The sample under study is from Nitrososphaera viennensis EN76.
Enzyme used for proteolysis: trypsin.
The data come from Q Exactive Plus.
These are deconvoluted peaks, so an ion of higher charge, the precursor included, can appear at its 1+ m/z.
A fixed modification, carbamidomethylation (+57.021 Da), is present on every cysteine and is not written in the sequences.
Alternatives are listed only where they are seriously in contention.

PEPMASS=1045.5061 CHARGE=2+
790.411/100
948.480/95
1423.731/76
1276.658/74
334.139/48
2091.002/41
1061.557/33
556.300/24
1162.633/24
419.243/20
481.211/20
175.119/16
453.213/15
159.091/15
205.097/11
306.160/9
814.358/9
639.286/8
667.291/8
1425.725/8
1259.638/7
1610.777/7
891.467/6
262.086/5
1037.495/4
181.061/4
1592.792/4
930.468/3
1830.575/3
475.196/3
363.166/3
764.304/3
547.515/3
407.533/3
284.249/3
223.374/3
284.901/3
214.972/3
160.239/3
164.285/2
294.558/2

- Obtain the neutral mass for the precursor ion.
  Computed: 2088.998 Da. Method: (m/z − 1.00728) × 2.

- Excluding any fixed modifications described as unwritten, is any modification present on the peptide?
  The answer is no.

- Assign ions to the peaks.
  * 175.119 = y1 +R
* 419.243 = y3 +ML
* 556.300 = y4 +H
* 790.411 = y6 +PH
* 891.467 = y7 +T
* 948.480 = y8 +G
* 1061.557 = y9 +L
* 1162.633 = y10 +T
* 1276.658 = y11 +N
* 1423.731 = y12 +F
* 205.097 = b2 +FG
* 334.139 = b3 +E
* 481.211 = b4 +F
* 667.291 = b5 +W
* 814.358 = b6 +F
* 930.468 = y8-H2O
* 1259.638 = y11-NH3
* 1592.792 = y13-NH3
* 453.213 = a4
* 363.166 = internal FNT
* 159.091 = W immonium

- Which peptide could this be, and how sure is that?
  FGEFWFNTLGTPHHMLR
Certainty: very strong, 99%

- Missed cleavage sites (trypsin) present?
  Count: 0.

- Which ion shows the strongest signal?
  That's y6 at m/z 790.411, in other words the last 6 residues (PHHMLR), charge 1+.

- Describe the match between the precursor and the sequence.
  Error -0.8 ppm vs. calculated m/z 1045.5069.

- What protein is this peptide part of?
  Phosphoribosylaminoimidazole-succinocarboxamide synthase (purC, A0A060HH76), residues 51 to 67.